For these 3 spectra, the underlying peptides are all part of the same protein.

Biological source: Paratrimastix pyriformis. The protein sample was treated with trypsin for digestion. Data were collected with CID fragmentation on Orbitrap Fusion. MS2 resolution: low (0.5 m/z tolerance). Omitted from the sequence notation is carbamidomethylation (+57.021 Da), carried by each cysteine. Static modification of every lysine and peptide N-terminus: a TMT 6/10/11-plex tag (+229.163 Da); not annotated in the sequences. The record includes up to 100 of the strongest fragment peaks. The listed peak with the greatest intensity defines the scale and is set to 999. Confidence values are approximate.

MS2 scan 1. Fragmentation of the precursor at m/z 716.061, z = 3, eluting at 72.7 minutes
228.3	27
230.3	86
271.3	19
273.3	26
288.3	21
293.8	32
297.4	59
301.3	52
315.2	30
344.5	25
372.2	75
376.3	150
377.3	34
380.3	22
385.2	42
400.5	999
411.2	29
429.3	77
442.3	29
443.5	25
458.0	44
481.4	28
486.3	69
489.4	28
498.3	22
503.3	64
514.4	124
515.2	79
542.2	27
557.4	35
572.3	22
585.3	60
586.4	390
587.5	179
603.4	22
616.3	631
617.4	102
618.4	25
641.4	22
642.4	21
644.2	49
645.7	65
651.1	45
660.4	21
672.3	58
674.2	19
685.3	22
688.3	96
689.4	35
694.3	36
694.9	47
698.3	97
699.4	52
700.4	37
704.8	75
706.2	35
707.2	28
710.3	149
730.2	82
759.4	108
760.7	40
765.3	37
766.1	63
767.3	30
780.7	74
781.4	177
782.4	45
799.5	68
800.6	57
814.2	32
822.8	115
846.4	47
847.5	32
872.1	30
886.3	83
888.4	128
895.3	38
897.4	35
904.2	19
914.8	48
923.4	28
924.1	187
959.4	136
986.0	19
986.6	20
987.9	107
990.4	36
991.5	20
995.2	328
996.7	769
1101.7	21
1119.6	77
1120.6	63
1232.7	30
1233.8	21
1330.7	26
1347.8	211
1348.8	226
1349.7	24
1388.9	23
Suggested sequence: AAMNAASGSEIDGRPIK
How sure: secure
Other contenders: none found
Fragment assignments:
ion	m/z
a1	273.3
b1	301.3
b2	372.2
y1	376.3
y1 isotope	377.3
y5++	400.5
y2	489.4
b3	503.3
y7++	514.4
y3	586.4
y3 isotope	587.5
y16+++	616.3
y10++	651.1
b5	688.3
b5 isotope	689.4
parent-H2O+++	710.3
y12++	730.2
b6	759.4
y5	799.5
y14++	822.8
b7	846.4
b7 isotope	847.5
b16++	886.3
y15++	888.4
b9	990.4
b9 isotope	991.5
b10	1119.6
b10 isotope	1120.6
b11	1232.7
b11 isotope	1233.8
b12	1347.8

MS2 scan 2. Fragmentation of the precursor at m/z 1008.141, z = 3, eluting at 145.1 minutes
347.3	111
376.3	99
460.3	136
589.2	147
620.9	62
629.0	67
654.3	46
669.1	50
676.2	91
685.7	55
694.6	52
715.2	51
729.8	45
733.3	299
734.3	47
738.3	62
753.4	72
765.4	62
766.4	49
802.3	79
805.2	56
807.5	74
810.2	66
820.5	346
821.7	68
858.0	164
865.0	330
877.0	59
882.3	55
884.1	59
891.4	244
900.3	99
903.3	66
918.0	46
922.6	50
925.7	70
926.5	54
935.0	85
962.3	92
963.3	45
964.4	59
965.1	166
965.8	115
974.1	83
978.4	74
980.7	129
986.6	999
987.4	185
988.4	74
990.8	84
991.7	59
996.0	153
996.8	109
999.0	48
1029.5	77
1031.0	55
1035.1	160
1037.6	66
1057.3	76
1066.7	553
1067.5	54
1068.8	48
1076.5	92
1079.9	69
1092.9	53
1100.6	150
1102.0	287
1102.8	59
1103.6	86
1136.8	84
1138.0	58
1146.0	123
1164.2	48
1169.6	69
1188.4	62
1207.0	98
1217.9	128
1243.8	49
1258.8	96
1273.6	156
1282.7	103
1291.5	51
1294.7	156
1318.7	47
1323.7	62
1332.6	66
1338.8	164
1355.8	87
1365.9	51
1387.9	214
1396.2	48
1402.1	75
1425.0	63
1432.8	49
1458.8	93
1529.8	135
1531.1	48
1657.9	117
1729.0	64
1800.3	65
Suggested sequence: GFGYVEFASAEAAQAAM[Oxidation]NAASGSEIDGR
How sure: secure
Other contenders: none found
Fragment assignments:
ion	m/z
y3	347.3
y4	460.3
y5	589.2
b4	654.3
y6	676.2
y7	733.3
y7 isotope	734.3
b5	753.4
y8	820.5
b15++	865.0
y9	891.4
b16++	900.3
y10 or y20++	962.3
b17-H2O++	965.1
b17++	974.1
b7	1029.5
b19++	1066.7
y11	1076.5
b8	1100.6
b20++	1102.0
b21-H2O++	1136.8
b21++	1146.0
b9-H2O	1169.6
b23++	1217.9
b10	1258.8
y13	1294.7
b25++	1338.8
b26++	1396.2
b12	1458.8
b13	1529.8
b14	1657.9
b15	1729.0

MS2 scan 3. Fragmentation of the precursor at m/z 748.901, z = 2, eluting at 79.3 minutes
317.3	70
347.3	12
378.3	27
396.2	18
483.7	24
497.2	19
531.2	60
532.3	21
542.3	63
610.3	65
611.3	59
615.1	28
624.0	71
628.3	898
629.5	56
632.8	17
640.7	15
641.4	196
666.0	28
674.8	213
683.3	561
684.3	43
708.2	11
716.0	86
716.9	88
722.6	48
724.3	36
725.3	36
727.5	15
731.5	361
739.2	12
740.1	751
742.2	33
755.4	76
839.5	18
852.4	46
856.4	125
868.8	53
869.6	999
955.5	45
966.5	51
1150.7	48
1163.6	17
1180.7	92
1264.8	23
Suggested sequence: SPQVNNPPSNTL
How sure: secure
Other contenders: none found
Fragment assignments:
ion	m/z
b1	317.3
y5	531.2
y5 isotope	532.3
b3	542.3
y6-H2O	610.3
y6	628.3
b4	641.4
a5	727.5
parent-H2O++	740.1
b5	755.4
b6-NH3	852.4
y8	856.4
b6	869.6
y9	955.5
b7	966.5
b9	1150.7
y11	1180.7
b10	1264.8

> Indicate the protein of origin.
Nucleolin S homeolog (PAPYR_8034, A0ABQ8UBH7).

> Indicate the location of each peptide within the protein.
GFGYVEFASAEAAQAAMNAASGSEIDGR (209-236), AAMNAASGSEIDGRPIK (223-239), SPQVNNPPSNTL (253-264).

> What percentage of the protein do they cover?
43 of 562 residues covered (8%).